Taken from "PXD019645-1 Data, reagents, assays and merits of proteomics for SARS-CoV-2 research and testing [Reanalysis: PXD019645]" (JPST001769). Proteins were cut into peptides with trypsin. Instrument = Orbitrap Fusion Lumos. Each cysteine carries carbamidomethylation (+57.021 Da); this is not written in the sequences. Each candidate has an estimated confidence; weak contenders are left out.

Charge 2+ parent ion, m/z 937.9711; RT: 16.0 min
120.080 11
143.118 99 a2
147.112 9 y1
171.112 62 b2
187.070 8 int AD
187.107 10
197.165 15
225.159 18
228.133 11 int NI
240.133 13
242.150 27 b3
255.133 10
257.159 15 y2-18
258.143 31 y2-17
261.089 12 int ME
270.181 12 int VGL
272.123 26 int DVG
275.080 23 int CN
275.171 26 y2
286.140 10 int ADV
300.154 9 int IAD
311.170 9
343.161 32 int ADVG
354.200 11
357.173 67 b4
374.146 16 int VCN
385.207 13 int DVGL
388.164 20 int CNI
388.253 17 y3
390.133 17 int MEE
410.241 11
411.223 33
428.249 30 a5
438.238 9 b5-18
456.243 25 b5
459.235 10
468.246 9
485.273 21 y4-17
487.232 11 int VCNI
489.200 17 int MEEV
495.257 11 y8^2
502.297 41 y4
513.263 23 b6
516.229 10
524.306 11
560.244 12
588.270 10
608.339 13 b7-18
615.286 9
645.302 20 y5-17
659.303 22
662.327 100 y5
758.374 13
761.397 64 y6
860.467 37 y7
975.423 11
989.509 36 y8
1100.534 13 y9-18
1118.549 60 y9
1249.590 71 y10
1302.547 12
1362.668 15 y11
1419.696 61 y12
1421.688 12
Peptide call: GIADVGLMEEVVCNIQK
Confidence: firm, 99%
Alternatives: none in contention
Modified residues: only the fixed ones
Theoretical neutral mass: 1873.9278 Da
Mass error: -0.1 ppm
Matched intensity: 81%
Backbone bonds with an ion: 15 of 16
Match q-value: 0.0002
Precursor neutral mass: 1873.928 Da
Order taken from the database: G1-I2